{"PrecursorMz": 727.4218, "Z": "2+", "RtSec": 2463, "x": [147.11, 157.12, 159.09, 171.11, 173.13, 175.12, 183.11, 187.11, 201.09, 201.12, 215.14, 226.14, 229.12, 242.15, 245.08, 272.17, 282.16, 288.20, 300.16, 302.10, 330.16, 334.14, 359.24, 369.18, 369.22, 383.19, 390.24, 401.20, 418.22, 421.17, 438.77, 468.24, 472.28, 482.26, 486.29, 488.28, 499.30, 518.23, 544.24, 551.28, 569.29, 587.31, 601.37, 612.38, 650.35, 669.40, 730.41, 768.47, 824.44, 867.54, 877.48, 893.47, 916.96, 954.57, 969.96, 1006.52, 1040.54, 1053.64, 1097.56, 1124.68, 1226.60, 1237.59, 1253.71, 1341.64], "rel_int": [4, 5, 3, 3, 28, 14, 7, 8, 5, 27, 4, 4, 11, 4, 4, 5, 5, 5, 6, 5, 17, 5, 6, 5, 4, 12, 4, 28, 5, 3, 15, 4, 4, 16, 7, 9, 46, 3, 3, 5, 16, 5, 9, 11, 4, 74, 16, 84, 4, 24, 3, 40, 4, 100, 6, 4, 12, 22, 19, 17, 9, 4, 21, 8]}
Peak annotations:
| m/z | ion |
|---|---|
| 175.12 | y1 +R |
| 499.30 | y4 +PLN |
| 612.38 | y5 +L |
| 669.40 | y6 +G |
| 768.47 | y7 +V |
| 867.54 | y8 +V |
| 954.57 | y9 +S |
| 1053.64 | y10 +V |
| 1124.68 | y11 +A |
| 1253.71 | y12 +E |
| 201.12 | b2 +TV |
| 330.16 | b3 +E |
| 401.20 | b4 +A |
| 587.31 | b6 +VS |
| 183.11 | b2-H2O |
| 383.19 | b4-H2O |
| 482.26 | b5-H2O |
| 569.29 | b6-H2O |
| 824.44 | b9-H2O |
| 173.13 | a2 |
| 171.11 | int AV |
| 229.12 | int VE |
| 300.16 | int VEA |
Call: TVEAVSVVGLPLNR, probability 99%
Modifications: none
Calculated monoisotopic mass: 1452.8300 Da
Precursor error: -0.7 ppm
Matched intensity: 68%
Cleavages seen: 10 of 13
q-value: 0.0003
Order not fixed by the main ion series: T1-V2, P11-N13

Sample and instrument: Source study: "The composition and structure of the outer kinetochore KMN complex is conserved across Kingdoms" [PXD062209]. Taxonomy: Arabidopsis thaliana. Arabidopsis cell cultures expressing GSrhino-tagged baits; GSrhino affinity pull-down, on-bead tryptic digestion; LC-MS/MS on Q Exactive; NSAF-based filtering against a control AP-MS dataset. Conditions of this sample: material: cell suspension culture; extract: GSrhino affinity purification, on-bead digest. Digestion of the proteins employed trypsin. Spectrometer: Q Exactive.